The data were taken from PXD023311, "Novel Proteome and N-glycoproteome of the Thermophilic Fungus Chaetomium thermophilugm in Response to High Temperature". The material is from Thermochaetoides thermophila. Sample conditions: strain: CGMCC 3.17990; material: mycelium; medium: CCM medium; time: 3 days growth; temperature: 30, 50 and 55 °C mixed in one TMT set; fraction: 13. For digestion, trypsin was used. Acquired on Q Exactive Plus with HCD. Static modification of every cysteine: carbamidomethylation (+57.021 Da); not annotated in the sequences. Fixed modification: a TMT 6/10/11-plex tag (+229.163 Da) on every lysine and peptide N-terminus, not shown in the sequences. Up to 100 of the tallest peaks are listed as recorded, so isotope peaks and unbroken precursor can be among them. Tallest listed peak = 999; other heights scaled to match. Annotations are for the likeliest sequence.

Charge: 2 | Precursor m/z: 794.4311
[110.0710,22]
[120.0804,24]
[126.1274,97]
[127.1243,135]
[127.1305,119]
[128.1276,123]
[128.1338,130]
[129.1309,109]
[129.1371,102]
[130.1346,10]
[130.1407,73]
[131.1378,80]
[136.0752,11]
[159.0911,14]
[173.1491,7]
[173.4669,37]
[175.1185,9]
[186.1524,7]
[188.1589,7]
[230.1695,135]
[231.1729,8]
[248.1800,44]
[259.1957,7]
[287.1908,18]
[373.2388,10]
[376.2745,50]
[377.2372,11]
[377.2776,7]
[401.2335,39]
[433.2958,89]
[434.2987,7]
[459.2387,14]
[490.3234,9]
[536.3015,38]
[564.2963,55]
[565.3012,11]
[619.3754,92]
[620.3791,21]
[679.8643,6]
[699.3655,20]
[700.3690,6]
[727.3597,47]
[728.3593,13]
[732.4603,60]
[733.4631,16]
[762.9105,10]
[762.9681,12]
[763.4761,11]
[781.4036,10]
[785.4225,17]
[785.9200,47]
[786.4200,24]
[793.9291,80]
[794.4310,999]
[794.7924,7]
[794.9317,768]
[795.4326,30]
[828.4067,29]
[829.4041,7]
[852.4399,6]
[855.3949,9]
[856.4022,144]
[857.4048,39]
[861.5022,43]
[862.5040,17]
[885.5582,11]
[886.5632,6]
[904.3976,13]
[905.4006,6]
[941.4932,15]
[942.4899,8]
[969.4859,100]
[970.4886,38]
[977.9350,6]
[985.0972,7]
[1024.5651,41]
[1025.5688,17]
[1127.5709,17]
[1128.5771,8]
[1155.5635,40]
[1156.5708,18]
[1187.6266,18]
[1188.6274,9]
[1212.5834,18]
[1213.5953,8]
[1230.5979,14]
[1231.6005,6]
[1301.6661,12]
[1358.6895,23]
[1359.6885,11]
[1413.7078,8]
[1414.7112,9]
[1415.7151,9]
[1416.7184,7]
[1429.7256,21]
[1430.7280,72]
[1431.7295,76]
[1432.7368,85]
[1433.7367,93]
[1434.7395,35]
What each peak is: 376.2745 -> y_1 +K | 433.2958 -> y_2 +G | 619.3754 -> y_3 +W | 732.4603 -> y_4 +L | 861.5022 -> y_5 +E | 1024.5651 -> y_6 +Y | 1187.6266 -> y_7 +Y | 1301.6661 -> y_8 +N | 287.1908 -> b_1 +G | 401.2335 -> b_2 +N | 564.2963 -> b_3 +Y | 727.3597 -> b_4 +Y | 856.4022 -> b_5 +E | 969.4859 -> b_6 +L | 1155.5635 -> b_7 +W | 1212.5834 -> b_8 +G | 259.1957 -> a_1 | 373.2388 -> a_2 | 536.3015 -> a_3 | 699.3655 -> a_4 | 828.4067 -> a_5 | 941.4932 -> a_6 | 1127.5709 -> a_7 | 785.4225 -> prec-H2O²⁺ | 785.9200 -> prec-NH3²⁺ | 794.4310 -> prec²⁺ | 136.0752 -> Imm-Y | 159.0911 -> Imm-W | 230.1695 -> whole tag | 126.1274 -> reporter | 127.1243 -> reporter | 127.1305 -> reporter | 128.1276 -> reporter | 128.1338 -> reporter | 129.1309 -> reporter | 129.1371 -> reporter | 130.1346 -> reporter | 130.1407 -> reporter | 131.1378 -> reporter | 231.1729 -> whole tag 13C | 377.2776 -> y_1 13C | 434.2987 -> y_2 13C | 565.3012 -> b_3 13C | 620.3791 -> y_3 13C | 700.3690 -> a_4 13C | 728.3593 -> b_4 13C | 733.4631 -> y_4 13C | 786.4200 -> prec-NH3²⁺ 13C | 794.9317 -> prec²⁺ 13C | 795.4326 -> prec²⁺ 13C2 | 829.4041 -> a_5 13C | 857.4048 -> b_5 13C | 862.5040 -> y_5 13C | 942.4899 -> a_6 13C | 970.4886 -> b_6 13C | 1025.5688 -> y_6 13C | 1128.5771 -> a_7 13C | 1156.5708 -> b_7 13C | 1188.6274 -> y_7 13C | 1213.5953 -> b_8 13C
Matches:
#1 GNYYELWGK, probability 0.99
Modifications: only the fixed ones; Molecular formula: C70[13C]8H112N14[15N]2O19; Share of listed intensity explained: 83%; Backbone bonds with an ion: 8 of 8; Protein match: Putative ribosome associated protein (CTHT_0006310, G0RYD6); Location: 188-196; Organism: Chaetomium thermophilum; Measured neutral mass: 1586.848 Da; Order taken from the database: none